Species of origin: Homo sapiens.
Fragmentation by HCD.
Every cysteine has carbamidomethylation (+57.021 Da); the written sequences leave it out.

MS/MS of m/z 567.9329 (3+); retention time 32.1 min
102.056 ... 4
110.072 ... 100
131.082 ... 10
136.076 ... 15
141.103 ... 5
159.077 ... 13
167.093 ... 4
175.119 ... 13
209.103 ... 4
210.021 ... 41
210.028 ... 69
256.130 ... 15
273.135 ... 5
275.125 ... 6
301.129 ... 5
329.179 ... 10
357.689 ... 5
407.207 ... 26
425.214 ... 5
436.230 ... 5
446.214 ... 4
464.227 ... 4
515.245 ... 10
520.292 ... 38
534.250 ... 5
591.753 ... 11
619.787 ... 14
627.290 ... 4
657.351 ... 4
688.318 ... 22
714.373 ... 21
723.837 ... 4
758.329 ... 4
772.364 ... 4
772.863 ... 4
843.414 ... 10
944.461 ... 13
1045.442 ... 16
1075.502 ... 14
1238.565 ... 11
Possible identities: {"TGPAHYMTEGHLTMR": "99%"}
Modified residues: none
Calculated mass: 1700.7763 Da
Error: +0.3 ppm
Cleavages seen: 13 of 14
From protein: Dual specificity tyrosine-phosphorylation-regulated kinase 1A (DYRK1A, Q13627)
Location: 726-740
Protein's organism: Homo sapiens
Precursor neutral mass: 1700.777 Da
Peak annotations:
102.056,imm. E
110.072,imm. H
131.082,a2
136.076,imm. Y
159.077,b2
175.119,y1
209.103,int(AH)
256.130,b3
273.135,int(HY-CO)
301.129,int(HY)
329.179,y5^2
357.689,y6^2
407.207,y3
436.230,a5
446.214,b5-H2O
464.227,b5
515.245,y13^3
520.292,y4
534.250,y14^3
591.753,b11^2
619.787,y10^2
627.290,b6
657.351,y5
688.318,y11^2
714.373,y6
723.837,y12^2
758.329,b7
772.364,y13^2
772.863,y13^2 13C
843.414,y7
944.461,y8
1045.442,b10
1075.502,y9
1238.565,y10